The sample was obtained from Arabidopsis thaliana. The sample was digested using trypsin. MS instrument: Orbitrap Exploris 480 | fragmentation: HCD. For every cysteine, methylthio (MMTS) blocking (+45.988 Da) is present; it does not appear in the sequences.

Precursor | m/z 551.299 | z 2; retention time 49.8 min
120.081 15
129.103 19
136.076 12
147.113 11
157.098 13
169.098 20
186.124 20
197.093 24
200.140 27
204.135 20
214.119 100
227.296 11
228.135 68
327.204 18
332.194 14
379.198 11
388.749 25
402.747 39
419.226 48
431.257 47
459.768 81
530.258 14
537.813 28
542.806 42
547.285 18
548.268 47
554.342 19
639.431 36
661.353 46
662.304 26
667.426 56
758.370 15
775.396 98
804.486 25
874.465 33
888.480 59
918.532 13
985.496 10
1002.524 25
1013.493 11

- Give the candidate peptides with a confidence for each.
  {"VNLNIESGAGK": "very strong, 99%"}

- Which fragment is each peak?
  214.119 -> b2, 775.396 -> y8, 228.135 -> int(NL), 888.480 -> y9, 419.226 -> y5, 548.268 -> y6, 661.353 -> y7, 200.140 -> int(NL-CO), 1002.524 -> y10, 197.093 -> b2-NH3, 186.124 -> a2, 204.135 -> y2, 129.103 -> y1-H2O, 327.204 -> b3, 758.370 -> y8-NH3, 530.258 -> y6-H2O, 332.194 -> y4, 379.198 -> y8-H2O²⁺, 147.113 -> y1, 985.496 -> y10-NH3

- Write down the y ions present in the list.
  y1, y2, y4, y5, y6, y7, y8, y9 and y10.